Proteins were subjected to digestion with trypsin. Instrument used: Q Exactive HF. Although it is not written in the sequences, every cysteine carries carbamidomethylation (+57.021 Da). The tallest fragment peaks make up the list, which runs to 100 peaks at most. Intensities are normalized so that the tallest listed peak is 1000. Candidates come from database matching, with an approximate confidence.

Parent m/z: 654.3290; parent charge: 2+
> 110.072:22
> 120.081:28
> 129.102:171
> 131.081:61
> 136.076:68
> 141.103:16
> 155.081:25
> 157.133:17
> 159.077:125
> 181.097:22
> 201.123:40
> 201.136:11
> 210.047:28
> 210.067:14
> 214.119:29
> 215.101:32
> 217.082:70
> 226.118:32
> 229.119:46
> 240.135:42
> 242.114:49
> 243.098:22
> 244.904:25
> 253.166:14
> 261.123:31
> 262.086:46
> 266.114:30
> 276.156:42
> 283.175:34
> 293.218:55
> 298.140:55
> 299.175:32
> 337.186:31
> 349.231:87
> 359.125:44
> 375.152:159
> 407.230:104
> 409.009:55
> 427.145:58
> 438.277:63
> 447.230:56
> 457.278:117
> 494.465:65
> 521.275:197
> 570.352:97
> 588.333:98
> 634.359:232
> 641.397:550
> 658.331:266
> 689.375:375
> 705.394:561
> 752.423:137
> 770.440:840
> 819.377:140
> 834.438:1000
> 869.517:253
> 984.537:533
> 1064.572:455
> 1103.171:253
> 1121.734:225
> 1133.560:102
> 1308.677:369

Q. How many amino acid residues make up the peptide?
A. The peptide has 12 residues.

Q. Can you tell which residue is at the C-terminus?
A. Lysine (K).

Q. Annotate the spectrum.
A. {"y3": 407.230, "y4": 521.275, "y5": 634.359, "y6": 705.394, "y7": 834.438, "b2": 159.077, "b4": 375.152, "y1-18": 129.102, "y4-64": 457.278, "y6-64": 641.397, "y7-64": 770.440, "y9-64": 984.537, "b3-18": 242.114, "a2": 131.081}

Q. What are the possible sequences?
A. SATDVEALNM(ox)LK
Match confidence: 0.99

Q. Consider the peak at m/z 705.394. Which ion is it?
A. The ion y6 accounts for m/z 705.394: the last 6 residues (ALNMLK), charge 1+.